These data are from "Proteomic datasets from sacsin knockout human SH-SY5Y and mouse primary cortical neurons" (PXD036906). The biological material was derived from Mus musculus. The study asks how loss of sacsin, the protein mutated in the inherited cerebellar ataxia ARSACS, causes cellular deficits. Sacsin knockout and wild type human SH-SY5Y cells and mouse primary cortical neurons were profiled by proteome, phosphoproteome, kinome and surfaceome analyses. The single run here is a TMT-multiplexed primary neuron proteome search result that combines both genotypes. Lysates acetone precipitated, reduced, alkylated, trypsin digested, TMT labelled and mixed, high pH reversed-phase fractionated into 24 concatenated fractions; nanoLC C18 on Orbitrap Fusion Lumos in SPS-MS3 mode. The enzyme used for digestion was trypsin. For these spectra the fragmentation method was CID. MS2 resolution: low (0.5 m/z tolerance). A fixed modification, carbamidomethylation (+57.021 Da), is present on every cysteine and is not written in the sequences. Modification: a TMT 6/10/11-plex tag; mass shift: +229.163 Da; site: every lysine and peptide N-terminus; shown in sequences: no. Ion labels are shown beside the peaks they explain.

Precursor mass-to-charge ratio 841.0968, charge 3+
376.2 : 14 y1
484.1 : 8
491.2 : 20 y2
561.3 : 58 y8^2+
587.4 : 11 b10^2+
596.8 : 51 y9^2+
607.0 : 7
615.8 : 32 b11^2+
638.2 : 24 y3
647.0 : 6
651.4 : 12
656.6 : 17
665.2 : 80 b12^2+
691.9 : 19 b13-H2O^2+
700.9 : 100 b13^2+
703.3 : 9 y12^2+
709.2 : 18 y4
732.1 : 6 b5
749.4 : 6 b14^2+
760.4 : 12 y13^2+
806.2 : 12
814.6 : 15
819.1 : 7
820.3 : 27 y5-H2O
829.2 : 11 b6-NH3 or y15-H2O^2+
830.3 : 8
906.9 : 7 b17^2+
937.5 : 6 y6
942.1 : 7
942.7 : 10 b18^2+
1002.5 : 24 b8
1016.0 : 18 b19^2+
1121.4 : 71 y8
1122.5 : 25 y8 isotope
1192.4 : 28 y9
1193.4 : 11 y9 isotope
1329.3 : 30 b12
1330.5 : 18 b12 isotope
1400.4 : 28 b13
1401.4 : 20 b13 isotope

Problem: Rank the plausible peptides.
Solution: GCGEVNGVNGGVAPSVEAFDK
Reliability: 0.99
Next best: none close

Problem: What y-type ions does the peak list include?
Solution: y1, y2, y3, y4, y6, y8, y9, y12 and y13.

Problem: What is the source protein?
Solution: Adenylyl cyclase-associated protein 2 (Cap2, Q9CYT6), residues 31 to 51.